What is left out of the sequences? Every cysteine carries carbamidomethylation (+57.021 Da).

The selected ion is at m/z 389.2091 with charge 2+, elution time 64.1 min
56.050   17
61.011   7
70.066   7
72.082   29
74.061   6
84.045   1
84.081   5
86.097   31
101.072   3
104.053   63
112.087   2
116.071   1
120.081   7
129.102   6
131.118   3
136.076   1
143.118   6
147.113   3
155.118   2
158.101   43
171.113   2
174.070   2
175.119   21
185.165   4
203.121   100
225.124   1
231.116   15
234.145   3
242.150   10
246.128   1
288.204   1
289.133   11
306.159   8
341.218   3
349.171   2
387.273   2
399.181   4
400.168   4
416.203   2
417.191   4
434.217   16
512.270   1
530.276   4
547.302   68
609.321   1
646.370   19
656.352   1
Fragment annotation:
175.119 → y1
306.159 → y2
547.302 → y5
646.370 → y6
231.116 → b2
289.133 → y2-NH3
530.276 → y5-NH3
203.121 → a2
242.150 → int(GAL)
341.218 → int(VGAL)
72.082 → imm. V
86.097 → imm. L/I
104.053 → imm. M
112.087 → imm. R-NH3
ID: MVGALMR
Certainty: 75%

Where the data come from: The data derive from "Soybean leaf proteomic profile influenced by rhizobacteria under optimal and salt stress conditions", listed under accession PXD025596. Sample: Glycine max. Recorded for this sample: material: leaf; setting: growth chamber, vermiculite; time: 28 days after planting. For digestion, trypsin was used. The data come from Q Exactive HF.